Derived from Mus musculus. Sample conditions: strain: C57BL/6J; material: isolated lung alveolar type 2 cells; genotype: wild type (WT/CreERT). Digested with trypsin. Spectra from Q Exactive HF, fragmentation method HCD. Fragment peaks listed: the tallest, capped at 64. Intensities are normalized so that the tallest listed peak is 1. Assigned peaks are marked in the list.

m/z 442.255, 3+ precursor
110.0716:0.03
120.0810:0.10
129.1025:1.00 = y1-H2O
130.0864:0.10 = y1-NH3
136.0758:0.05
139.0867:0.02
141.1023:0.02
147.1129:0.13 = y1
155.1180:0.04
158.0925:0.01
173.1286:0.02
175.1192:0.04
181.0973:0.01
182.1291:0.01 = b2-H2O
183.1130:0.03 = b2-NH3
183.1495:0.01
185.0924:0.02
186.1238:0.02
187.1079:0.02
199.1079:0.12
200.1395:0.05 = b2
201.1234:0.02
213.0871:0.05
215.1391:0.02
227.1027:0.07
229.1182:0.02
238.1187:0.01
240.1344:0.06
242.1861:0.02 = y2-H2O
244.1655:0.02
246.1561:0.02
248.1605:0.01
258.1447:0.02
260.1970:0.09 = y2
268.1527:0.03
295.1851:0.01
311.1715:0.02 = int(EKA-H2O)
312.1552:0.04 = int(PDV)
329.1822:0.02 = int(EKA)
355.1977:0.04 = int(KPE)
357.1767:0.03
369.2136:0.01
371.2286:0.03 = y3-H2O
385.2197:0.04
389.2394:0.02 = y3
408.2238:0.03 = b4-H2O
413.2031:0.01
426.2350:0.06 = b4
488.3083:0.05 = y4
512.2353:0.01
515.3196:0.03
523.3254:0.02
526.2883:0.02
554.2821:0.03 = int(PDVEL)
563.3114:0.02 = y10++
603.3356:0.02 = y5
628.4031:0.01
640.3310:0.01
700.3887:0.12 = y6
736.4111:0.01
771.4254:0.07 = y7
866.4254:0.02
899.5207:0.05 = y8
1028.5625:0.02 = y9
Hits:
* AKPEKAPDVELK [99%]
Backbone bonds with an ion: 10 of 11
Measured neutral mass: 1323.743 Da